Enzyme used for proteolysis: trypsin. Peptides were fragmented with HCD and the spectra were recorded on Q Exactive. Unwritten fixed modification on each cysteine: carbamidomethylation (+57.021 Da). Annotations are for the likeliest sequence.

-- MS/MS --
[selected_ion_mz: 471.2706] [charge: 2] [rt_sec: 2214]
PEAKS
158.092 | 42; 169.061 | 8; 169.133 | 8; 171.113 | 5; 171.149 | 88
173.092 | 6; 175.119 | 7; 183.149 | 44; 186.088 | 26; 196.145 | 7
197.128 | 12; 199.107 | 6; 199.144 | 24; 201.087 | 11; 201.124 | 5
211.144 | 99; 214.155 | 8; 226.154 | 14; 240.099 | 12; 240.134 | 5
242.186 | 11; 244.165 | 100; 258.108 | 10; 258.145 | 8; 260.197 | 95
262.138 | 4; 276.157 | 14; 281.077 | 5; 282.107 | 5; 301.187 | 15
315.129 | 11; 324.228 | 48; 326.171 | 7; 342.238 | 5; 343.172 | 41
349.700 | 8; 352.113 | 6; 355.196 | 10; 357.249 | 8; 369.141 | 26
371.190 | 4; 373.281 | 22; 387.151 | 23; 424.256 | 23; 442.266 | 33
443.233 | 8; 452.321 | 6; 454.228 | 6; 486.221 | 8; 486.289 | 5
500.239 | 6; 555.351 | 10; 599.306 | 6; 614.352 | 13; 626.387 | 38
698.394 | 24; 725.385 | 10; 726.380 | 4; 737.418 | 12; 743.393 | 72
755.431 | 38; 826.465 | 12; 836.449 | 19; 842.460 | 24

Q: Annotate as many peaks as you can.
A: a2 (171.149), b2 (199.144), y2-H2O (226.154), y2 (244.165), y3 (357.249), internal EQE-H2O (369.141), internal QEI (371.190), internal EQE (387.151), internal VEQE (486.221), y4 (486.289), internal EQEI (500.239), y5 (614.352), y6-H2O (725.385), y6 (743.393), y7 (842.460)

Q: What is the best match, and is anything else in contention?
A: VVEQEIPK
Conf.: very strong
Likely co-fragmented peptide: NAEALPTPK, charge 2, m/z 470.76; its peaks: b2 (186.088), b3 (315.129), y4 (442.266), y5 (555.351), y6 (626.387), y7 (755.431), y8 (826.465)